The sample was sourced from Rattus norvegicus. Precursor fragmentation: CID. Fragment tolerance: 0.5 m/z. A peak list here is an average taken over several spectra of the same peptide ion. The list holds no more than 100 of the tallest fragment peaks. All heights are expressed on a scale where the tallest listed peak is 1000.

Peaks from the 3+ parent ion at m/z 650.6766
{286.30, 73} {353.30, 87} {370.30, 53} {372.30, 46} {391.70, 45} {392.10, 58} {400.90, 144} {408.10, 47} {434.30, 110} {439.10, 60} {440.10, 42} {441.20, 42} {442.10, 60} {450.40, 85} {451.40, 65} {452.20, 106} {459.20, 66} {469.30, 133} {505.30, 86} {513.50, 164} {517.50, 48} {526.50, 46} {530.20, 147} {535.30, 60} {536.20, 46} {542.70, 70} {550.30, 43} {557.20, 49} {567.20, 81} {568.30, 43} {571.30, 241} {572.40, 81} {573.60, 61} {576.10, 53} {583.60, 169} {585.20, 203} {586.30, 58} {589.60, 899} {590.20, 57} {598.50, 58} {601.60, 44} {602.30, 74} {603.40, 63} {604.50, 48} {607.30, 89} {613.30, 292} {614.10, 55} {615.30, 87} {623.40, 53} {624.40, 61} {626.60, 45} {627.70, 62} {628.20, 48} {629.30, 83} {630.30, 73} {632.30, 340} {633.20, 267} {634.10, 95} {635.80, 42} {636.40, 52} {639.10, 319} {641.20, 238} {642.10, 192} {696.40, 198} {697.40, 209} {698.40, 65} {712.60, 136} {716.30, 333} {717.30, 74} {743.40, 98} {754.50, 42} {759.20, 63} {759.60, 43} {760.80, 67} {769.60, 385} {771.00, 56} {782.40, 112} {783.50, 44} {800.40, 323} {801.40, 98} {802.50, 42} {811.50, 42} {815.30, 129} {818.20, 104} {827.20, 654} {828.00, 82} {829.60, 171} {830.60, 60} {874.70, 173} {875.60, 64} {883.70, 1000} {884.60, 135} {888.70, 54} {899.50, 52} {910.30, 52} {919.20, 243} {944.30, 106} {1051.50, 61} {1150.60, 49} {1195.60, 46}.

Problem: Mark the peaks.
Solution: 434.30: y4, 571.30: y5 +H, 743.40: y7 +GD, 800.40: y8 +G, 400.90: y8^2+, 899.50: y9 +V, 450.40: y9^2+, 585.20: y12^2+ +PAT, 712.60: y14^2+ +VR, 769.60: y15^2+ +N, 513.50: y15^3+, 827.20: y16^2+ +D, 883.70: y17^2+ +L, 589.60: y17^3+, 919.20: y18^2+ +A, 613.30: y18^3+, 1051.50: b10, 782.40: b7 or y8-H2O, 572.40: y5 M+1, 801.40: y8 M+1

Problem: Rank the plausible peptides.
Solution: LALDNVRPATVGGDHSTAR, 0.99

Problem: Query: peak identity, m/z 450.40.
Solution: That peak, m/z 450.40, is y9^2+: the last 9 residues (VGGDHSTAR), charge 2+.

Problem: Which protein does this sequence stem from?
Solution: Nidogen-2 (Nid2, B5DFC9), residues 275 to 293.

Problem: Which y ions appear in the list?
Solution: y4, y5, y7, y8, y9, y12, y14, y15, y16, y17 and y18.